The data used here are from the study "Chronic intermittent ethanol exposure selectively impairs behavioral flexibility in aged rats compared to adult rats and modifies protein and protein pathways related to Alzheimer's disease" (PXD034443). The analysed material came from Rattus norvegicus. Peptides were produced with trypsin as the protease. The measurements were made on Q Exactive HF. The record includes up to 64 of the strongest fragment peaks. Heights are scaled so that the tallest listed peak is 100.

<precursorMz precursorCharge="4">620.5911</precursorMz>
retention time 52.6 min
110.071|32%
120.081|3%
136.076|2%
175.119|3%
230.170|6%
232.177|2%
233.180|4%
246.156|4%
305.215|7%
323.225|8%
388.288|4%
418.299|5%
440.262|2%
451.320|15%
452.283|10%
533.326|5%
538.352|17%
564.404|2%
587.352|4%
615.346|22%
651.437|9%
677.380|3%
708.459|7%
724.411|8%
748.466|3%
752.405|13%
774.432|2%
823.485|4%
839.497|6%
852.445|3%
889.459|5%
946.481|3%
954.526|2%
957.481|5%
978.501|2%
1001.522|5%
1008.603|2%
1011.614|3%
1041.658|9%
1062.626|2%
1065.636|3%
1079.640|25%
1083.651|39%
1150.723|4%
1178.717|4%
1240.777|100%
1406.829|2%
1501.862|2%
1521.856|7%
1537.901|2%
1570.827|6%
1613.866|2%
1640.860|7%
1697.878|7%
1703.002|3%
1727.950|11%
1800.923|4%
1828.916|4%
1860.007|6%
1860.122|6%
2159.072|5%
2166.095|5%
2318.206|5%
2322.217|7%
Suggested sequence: (tmtpro)-FYHPEK(tmtpro)DDGMLSK(tmtpro) (prob. 98%)
Elemental formula: C94[13C]21H178N20[15N]6O31S | Matched intensity: 39% | Bond coverage: 10 of 12 | Protein: Complement C3 (C3, P01026) | Location: 1492-1504 | Neutral mass: 2478.335 Da | Residues whose order the peaks leave open: P4-E5, K6-D7
Fragment assignments:
m/z 451.320: y_1
m/z 538.352: y_2
m/z 651.437: y_3
m/z 839.497: y_5
m/z 954.526: y_6
m/z 1501.862: y_8
m/z 1727.950: y_10
m/z 452.283: b_1
m/z 615.346: b_2
m/z 752.405: b_3
m/z 978.501: b_5
m/z 1640.860: b_8
m/z 1697.878: b_9
m/z 1828.916: b_10
m/z 1613.866: y_9-17
m/z 587.352: a_2
m/z 724.411: a_3
m/z 1800.923: a_10
m/z 677.380: internal EK(tmtpro)D
m/z 774.432: internal PEK(tmtpro)D
m/z 889.459: internal PEK(tmtpro)DD
m/z 946.481: internal PEK(tmtpro)DDG
m/z 110.071: immonium H
m/z 120.081: immonium F
m/z 136.076: immonium Y
m/z 305.215: whole tag